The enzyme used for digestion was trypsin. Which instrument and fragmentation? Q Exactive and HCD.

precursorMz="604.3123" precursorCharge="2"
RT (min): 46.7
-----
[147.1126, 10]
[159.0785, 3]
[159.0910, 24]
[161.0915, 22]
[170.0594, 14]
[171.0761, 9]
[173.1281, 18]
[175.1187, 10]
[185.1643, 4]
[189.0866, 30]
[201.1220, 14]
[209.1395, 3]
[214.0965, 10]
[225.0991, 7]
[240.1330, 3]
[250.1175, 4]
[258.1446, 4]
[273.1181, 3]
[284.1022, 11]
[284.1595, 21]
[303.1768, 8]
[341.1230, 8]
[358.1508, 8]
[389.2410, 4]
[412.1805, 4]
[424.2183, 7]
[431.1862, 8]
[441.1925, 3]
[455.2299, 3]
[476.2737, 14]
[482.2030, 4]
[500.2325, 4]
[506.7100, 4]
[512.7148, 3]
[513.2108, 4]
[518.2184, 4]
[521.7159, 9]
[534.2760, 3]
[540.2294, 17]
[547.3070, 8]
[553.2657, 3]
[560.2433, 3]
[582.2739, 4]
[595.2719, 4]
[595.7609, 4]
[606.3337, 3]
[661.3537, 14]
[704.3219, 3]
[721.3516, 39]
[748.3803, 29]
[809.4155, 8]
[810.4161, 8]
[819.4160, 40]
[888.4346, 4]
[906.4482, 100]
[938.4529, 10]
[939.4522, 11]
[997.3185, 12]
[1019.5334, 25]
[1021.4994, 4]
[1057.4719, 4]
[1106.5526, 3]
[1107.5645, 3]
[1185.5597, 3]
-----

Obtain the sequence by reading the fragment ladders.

The precursor has m/z 604.3123 and charge 2+, which gives a neutral mass of 1206.610 Da.

Stepping through the y ions from the C-terminus, beginning from water plus a proton (19.018):
y1 147.1126: +128.0948 = K
y3 389.2410: +242.1284 = possibly E + L/I, or K + N (order not shown)
y4 476.2737: +87.0327 = S
y5 547.3070: +71.0333 = A
y6 661.3537: +114.0467 = N
y7 748.3803: +87.0266 = S
y8 819.4160: +71.0357 = A
y9 906.4482: +87.0322 = S
y10 1019.5334: +113.0852 = L/I
y11 1106.5526: +87.0192 = S
Subtract the last y ion from the whole peptide (MH+): 101.06 = T

From these steps alone: TSLSASNAS{242.1284}K. Leu and Ile weigh the same, so both are written L.

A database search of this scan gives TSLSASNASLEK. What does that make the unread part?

LE accounts for the 242.1284 gap (calc. 242.127).
Peptide mass: 1206.609 Da (calculated).

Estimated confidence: near certain
Peak annotations: y1 = 147.1126, a2 = 161.0915, b2-H2O = 171.0761, SL-CO internal = 173.1281, b2 = 189.0866, SL internal = 201.1220, y2-H2O = 258.1446, ASN internal = 273.1181, b3-H2O = 284.1595, y3 = 389.2410, y4 = 476.2737, y5 = 547.3070, y6 = 661.3537, y7 = 748.3803, y8 = 819.4160, y9-H2O = 888.4346, y9 = 906.4482, y10 = 1019.5334, y11 = 1106.5526, y11 M+1 = 1107.5645